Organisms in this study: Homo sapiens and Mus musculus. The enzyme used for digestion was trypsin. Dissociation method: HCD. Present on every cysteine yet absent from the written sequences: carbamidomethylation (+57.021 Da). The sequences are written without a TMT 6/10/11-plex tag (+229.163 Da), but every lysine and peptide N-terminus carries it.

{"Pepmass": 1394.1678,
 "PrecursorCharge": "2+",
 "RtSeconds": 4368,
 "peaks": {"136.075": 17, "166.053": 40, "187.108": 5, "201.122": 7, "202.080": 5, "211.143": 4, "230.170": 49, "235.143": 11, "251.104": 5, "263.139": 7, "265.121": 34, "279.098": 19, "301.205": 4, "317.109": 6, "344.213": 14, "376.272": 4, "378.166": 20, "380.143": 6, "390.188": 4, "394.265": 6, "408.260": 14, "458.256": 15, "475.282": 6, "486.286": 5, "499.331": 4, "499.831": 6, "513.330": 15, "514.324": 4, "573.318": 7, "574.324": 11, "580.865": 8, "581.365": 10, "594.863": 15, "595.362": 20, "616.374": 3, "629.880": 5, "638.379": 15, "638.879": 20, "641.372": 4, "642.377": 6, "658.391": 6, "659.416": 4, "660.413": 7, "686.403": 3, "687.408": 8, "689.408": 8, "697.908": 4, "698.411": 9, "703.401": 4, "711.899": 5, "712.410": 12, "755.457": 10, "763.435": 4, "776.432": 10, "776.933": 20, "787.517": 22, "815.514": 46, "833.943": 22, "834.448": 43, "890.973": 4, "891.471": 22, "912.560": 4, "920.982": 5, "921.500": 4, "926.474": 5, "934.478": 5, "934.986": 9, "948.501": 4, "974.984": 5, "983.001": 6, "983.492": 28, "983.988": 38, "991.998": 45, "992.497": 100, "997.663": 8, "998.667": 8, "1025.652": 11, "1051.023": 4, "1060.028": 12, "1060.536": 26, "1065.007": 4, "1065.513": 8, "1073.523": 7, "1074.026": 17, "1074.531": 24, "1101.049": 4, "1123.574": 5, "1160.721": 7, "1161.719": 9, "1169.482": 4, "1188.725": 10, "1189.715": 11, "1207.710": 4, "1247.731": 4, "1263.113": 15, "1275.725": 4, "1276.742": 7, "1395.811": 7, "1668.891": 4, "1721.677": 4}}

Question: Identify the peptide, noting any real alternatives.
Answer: NNKPLYSFEDNSDYVYDVM(+15.99)
How sure: secure, 99%

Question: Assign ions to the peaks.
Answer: 136.075 imm(Y) | 166.053 y1 | 201.122 y2-64 | 230.170 whole tag | 265.121 y2 | 317.109 DNS internal | 344.213 b1 | 378.166 DYV internal | 380.143 y3 | 458.256 b2 | 776.432 b9^2 | 787.517 a3 | 815.514 b3 | 833.943 b10^2 | 834.448 b10^2+i | 890.973 b11^2 | 912.560 b4 | 934.478 b12^2 | 934.986 b12^2+i | 983.001 b13-18^2 | 983.492 b13-17^2 | 983.988 b13-17^2+i | 991.998 b13^2 | 992.497 b13^2+i | 1025.652 b5 | 1065.007 b14-17^2 | 1065.513 b14-17^2+i | 1073.523 b14^2 | 1074.026 b14^2+i | 1074.531 b14^2+2i | 1160.721 a6 | 1161.719 a6+i | 1188.725 b6 | 1275.725 b7

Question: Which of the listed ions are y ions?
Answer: y1, y2 and y3.

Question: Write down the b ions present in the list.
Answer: b1, b2, b3, b4, b5, b6, b7, b9, b10, b11, b12, b13 and b14.

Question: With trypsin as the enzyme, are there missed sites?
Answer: No.